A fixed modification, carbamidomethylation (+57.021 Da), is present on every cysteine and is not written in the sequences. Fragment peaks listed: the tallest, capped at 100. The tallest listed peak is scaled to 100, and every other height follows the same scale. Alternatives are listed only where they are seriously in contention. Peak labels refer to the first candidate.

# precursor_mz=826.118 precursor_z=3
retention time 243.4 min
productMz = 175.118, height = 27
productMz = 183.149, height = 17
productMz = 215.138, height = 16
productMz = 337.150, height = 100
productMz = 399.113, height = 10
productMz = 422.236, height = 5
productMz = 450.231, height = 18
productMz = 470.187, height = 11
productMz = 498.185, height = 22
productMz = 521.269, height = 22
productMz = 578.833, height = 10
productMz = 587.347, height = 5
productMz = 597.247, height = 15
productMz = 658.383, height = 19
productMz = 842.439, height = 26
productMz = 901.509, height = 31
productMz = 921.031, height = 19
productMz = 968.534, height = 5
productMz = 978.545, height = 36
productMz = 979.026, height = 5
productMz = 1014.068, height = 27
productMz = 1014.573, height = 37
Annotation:
ion	m/z
y(1) +R	175.118
y(5)	587.347
y(6) +A	658.383
y(8) +DK	901.509
y(11)(2+) +AAL	578.833
y(18)(2+)	921.031
y(19)(2+) +D	978.545
y(20)(2+) +A	1014.068
b(3) +[Gln->pyro-Glu]-QPQ	337.150
b(4) +L	450.231
b(5) +A	521.269
a(4)	422.236
y(20)(2+) M+1	1014.573
Suggested sequence: [Gln->pyro-Glu]-QPQLADGTKLGLDAALDKAADLLR 90%
Mods: cyclisation to pyroglutamate on the N-terminus
Elemental formula: C108H182N30O36
Explained intensity: 74%
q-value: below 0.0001
Source protein: NADH-quinone oxidoreductase subunit G (nuoG, Q88FH2)
Protein's organism: Pseudomonas putida
Measured neutral mass: 2475.332 Da
Order not fixed by the main ion series: Q1-Q3, G7-D13, A14-L16, D17-K18, A20-L23

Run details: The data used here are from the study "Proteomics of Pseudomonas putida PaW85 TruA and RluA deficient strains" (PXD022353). Sample organism: Pseudomonas putida KT2440. The sample: strain: PaW85 (KT2440 isogenic); material: whole cells; genotype: truA deletion; medium: M9 glucose + casamino acids; time: mid-log phase. Digestion of the proteins employed trypsin. The peptides were measured on LTQ Orbitrap XL.